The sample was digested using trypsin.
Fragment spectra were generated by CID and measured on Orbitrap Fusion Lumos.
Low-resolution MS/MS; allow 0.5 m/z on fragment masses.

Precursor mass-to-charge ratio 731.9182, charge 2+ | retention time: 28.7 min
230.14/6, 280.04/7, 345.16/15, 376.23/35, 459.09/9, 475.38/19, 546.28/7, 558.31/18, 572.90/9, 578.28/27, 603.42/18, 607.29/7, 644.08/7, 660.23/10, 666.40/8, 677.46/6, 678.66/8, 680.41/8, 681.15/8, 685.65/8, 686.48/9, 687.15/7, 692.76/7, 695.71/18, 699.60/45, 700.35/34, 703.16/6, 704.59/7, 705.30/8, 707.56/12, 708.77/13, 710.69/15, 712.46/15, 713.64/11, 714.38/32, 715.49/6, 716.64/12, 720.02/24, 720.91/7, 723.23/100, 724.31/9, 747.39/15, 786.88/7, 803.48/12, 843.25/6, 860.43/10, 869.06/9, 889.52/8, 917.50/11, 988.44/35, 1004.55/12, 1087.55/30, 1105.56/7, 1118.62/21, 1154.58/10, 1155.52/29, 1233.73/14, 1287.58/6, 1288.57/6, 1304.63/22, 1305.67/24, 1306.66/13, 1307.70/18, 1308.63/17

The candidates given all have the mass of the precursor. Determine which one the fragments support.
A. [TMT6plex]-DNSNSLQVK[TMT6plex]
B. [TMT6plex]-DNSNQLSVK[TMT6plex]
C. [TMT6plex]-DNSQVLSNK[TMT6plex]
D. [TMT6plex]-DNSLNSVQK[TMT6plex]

It is A, [TMT6plex]-DNSNSLQVK[TMT6plex]. The counts of b and y ions that match are 16 for A, 12 for B, 8 for C and 10 for D.

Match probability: 0.99
Annotated peaks:
y(1)	376.23
y(2)	475.38
y(3)	603.42
y(5)	803.48
y(6)	917.50
y(7)	1004.55
y(8)	1118.62
b(1)	345.16
b(3)	546.28
b(4)	660.23
b(5)	747.39
b(6)	860.43
b(7)	988.44
b(8)	1087.55
b(6)-NH3	843.25
precursor-H2O++	723.23